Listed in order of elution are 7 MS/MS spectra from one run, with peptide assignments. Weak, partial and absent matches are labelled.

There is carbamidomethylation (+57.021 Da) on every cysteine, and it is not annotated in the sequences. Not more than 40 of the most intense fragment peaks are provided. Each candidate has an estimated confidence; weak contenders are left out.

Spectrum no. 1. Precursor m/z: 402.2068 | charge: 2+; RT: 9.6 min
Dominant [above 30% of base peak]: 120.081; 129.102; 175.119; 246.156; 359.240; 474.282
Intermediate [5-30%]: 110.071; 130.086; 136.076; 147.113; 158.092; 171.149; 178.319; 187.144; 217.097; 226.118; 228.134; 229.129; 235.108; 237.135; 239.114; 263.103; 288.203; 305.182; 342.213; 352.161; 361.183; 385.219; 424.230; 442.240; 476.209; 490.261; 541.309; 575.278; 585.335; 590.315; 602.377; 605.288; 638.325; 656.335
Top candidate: none found

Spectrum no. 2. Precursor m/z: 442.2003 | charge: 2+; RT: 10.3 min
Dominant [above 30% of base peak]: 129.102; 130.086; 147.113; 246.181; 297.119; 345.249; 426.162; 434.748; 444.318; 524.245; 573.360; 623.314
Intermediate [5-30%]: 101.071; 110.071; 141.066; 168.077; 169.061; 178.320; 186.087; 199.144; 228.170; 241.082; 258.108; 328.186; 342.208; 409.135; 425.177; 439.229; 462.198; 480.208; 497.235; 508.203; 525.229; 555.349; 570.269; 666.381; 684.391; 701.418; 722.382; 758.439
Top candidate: no peptide assigned

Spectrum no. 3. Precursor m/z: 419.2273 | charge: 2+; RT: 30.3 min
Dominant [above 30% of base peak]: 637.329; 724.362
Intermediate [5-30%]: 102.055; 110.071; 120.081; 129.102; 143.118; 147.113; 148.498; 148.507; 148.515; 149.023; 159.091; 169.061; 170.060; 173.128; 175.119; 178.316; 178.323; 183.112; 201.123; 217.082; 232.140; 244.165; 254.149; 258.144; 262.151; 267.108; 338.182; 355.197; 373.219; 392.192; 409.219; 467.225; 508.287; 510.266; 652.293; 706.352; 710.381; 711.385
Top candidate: ISEVFSR, 95%
Ions assigned: 102.055 imm(E); 120.081 imm(F); 173.128 a2+; 175.119 y1+; 183.112 b2-H2O+; 201.123 b2+; 217.082 internal SE; 262.151 y2+; 392.192 y3-NH3+; 409.219 y3+; 508.287 y4+; 637.329 y5+; 706.352 y6-H2O+; 724.362 y6+

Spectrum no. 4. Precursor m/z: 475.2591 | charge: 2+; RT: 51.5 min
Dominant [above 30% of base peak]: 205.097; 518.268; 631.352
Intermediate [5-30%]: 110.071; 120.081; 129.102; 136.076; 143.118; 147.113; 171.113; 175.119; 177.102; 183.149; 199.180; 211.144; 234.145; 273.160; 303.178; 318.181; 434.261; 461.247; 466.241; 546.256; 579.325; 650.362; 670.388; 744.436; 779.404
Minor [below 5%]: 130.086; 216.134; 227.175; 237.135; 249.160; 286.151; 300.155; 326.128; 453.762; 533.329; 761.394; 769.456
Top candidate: GLEALYQR, 95%
Ions assigned: 136.076 imm(Y); 143.118 a2+; 171.113 b2+; 175.119 y1+; 286.151 y2-NH3+; 300.155 b3+; 303.178 y2+; 466.241 y3+; 579.325 y4+; 650.362 y5+; 761.394 y6-H2O+; 779.404 y6+

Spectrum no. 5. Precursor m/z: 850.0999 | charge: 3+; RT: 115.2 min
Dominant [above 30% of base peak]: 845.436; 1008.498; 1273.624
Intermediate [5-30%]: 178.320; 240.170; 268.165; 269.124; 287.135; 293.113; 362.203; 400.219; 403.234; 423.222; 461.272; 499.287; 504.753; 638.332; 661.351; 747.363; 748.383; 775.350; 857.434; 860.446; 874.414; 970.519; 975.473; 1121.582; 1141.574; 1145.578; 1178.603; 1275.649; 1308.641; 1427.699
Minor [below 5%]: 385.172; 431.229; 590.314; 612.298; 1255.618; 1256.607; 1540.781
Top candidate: unidentified

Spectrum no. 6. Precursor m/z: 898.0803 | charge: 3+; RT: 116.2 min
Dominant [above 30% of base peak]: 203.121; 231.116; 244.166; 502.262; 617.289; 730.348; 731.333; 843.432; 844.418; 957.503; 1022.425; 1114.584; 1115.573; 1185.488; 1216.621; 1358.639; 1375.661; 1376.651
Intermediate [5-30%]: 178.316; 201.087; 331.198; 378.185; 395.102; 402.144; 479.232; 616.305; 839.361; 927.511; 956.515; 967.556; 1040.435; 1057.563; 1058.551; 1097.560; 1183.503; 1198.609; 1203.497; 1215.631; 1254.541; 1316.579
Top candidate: unidentified

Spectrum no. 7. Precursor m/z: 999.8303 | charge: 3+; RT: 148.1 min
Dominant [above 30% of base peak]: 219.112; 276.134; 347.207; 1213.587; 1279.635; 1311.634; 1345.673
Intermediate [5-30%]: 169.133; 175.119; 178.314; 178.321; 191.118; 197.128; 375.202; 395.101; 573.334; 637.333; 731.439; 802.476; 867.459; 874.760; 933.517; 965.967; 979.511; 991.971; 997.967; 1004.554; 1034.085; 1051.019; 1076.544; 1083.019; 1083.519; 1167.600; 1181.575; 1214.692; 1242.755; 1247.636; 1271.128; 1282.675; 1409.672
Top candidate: no peptide assigned
A peptide near this m/z would explain some peaks: FAGVPVFNGLTAEFHPTQM[+15.9949]IADTLTM[+15.9949]R, 3+, precursor 999.50. Ions: 175.119 y1+; 219.112 b2+; 276.134 b3+; 375.202 b4+; 637.333 y5+; 1083.519 y9+; 1409.672 y12+

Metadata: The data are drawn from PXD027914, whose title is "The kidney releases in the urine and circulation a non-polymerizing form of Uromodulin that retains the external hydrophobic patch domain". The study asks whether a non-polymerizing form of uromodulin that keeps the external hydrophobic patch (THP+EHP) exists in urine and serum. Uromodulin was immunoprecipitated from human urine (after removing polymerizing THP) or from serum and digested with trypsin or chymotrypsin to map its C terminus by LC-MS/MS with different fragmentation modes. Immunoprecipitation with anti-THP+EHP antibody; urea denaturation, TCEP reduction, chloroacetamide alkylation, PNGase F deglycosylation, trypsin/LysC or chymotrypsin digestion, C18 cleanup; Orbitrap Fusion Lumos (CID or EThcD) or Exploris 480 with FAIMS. Peptides were produced with trypsin as the protease. Spectra were acquired by HCD fragmentation.